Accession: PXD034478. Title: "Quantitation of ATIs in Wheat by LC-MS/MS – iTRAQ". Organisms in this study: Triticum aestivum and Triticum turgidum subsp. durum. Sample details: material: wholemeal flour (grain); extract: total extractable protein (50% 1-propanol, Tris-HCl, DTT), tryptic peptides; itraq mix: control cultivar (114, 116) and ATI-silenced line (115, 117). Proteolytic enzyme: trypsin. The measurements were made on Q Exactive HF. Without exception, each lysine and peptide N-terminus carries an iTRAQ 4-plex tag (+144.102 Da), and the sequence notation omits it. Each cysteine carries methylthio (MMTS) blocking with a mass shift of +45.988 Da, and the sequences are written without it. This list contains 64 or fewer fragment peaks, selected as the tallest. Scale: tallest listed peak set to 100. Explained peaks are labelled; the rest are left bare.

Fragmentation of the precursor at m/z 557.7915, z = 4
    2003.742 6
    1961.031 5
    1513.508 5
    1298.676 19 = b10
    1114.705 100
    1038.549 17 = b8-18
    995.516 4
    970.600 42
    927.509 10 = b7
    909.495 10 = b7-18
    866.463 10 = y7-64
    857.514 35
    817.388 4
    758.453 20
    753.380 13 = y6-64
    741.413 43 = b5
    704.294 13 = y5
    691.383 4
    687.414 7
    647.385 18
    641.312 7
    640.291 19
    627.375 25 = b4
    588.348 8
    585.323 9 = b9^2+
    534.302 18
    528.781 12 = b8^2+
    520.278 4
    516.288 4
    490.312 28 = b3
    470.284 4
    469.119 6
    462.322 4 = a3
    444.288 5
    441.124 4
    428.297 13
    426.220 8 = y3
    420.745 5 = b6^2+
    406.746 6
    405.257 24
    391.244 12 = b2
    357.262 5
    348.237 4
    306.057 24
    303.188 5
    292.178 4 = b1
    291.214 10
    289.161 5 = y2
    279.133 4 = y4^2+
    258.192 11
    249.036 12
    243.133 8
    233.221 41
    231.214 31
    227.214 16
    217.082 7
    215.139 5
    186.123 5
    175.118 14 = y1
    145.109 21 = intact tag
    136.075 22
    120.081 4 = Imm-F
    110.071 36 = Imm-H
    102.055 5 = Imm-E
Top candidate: FVVHNVSELELLM[Oxidation]MHNR
ID confidence: 0.75
Other possibilities: FVVHNVSELELLMM[Oxidation]HNR, probability 0.20
Apparently also in the isolation window: LVAVSQVVR (2+, m/z 557.86): b2 357.262, b3 428.297, y5 588.348, y6 687.414, y7 758.453, y8 857.514